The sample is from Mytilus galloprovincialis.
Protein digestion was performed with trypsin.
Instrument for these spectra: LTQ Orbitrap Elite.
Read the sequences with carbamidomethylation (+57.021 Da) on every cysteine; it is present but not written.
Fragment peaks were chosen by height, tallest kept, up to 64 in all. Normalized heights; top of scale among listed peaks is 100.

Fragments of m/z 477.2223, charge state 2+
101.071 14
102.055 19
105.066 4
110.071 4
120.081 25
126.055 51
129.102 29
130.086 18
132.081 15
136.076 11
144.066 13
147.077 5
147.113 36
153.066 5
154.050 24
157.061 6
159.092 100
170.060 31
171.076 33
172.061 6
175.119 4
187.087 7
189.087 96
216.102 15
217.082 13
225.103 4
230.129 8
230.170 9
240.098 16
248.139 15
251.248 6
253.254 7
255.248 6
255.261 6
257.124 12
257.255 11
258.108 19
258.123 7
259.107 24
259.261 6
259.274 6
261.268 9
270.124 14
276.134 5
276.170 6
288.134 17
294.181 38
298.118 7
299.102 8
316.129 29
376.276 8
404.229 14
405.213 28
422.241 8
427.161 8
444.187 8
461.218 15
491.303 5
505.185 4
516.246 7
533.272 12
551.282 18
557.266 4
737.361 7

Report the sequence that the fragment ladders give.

Neutral mass 952.430 Da (precursor m/z 477.2223, 2+).

Beginning at water plus a proton (19.018), read the y ions from the C-terminus:
y1 147.113: +128.095 = K
y2 294.181: +147.068 = F
y3 422.241: +128.060 = Q
y4 551.282: +129.041 = E
y5 737.361: +186.079 = W
Whole peptide (MH+) minus the last y ion: 216.08 = maybe D + T, or E + S; order not shown

These singly charged ions give only part of the sequence: [gap 216.08]WEQFK.

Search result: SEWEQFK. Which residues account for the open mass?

SE accounts for the 216.08 gap (calc. 216.075).
The peptide's calculated mass is 952.429 Da.

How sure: 98%
Fragment assignments: 159.09 [immonium W], 189.09 [a2+], 294.18 [y2+], 147.11 [y1+], 129.10 [y1-H2O+], 405.21 [y3-NH3+], 120.08 [immonium F], 102.06 [immonium E], 130.09 [y1-NH3+], 551.28 [y4+], 404.23 [y3-H2O+], 101.07 [immonium Q], 217.08 [b2+], 533.27 [y4-H2O+], 444.19 [internal WEQ], 422.24 [y3+], 737.36 [y5+], 276.17 [y2-H2O+]